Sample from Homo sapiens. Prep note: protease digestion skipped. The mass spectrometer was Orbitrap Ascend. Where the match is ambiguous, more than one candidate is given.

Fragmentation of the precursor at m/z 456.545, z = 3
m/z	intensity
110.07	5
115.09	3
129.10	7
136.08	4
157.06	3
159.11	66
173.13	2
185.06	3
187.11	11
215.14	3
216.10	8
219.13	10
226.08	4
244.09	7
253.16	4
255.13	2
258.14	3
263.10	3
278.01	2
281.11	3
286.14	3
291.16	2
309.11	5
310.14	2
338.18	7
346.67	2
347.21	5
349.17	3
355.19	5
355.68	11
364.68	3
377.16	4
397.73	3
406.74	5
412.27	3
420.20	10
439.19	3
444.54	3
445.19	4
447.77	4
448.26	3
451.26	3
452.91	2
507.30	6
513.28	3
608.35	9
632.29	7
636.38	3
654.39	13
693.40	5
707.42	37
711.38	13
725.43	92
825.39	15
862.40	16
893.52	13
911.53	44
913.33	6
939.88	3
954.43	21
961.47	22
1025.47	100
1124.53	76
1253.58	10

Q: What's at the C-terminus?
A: It is tyrosine (Y).

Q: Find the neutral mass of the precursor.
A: It comes to 1366.613 Da, via (m/z − 1.00728) × 3.

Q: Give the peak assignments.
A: 338.18: y2; 291.16: y4^2; 355.68: y5^2; 825.39: y6; 954.43: y7; 1025.47: y8; 1124.53: y9; 1253.58: y10; 244.09: b2; 346.67: y5-H2O^2; 226.08: b2-H2O; 216.10: a2; 136.08: Imm-Y

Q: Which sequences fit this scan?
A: NEVAEDESRRY
Probability: 0.99
Probable co-eluting peptide: SVAGKIHTV/2 at m/z 456.27, with 187.11: b2; 219.13: y2; 258.14: b3; 654.39: y6; 693.40: b7; 725.43: y7